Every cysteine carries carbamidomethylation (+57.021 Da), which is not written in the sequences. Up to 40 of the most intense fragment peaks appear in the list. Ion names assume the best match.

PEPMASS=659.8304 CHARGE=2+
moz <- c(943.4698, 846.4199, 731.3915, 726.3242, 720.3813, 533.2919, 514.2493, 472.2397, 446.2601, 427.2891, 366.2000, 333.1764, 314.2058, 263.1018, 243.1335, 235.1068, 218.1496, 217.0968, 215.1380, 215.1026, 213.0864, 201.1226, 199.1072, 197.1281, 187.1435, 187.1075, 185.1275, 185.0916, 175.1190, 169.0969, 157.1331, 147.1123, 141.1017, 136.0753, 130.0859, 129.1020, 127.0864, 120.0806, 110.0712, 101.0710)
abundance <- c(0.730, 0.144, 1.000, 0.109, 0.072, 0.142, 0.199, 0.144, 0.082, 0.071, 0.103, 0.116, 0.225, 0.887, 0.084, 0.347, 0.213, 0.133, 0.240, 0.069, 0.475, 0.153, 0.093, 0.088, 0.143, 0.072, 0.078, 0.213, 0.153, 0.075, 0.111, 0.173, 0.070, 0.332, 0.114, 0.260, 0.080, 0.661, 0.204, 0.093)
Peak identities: 147.11 y1 +K, 218.15 y2 +A, 333.18 y3 +D, 446.26 y4 +L, 533.29 y5 +S, 731.39 y7 +PT, 366.20 y7 2+, 846.42 y8 +D, 943.47 y9 +P, 472.24 y9 2+, 263.10 b2 +FD, 129.10 y1-H2O, 130.09 y1-NH3, 201.12 y2-NH3, 235.11 a2, 185.09 int(PD-CO), 199.11 int(PT), 213.09 int(PD), 514.25 int(PTSLD), 120.08 Imm-F
Peptide: FDIPDPTSLDAK (99%)
Molecular formula: C59H91N13O21; Share of listed intensity explained: 71%; Cleavages seen: 9 of 11; Stretches of unproven order: F1-D2, P6-T7

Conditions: Sample origin: Homo sapiens. Fragmented using HCD.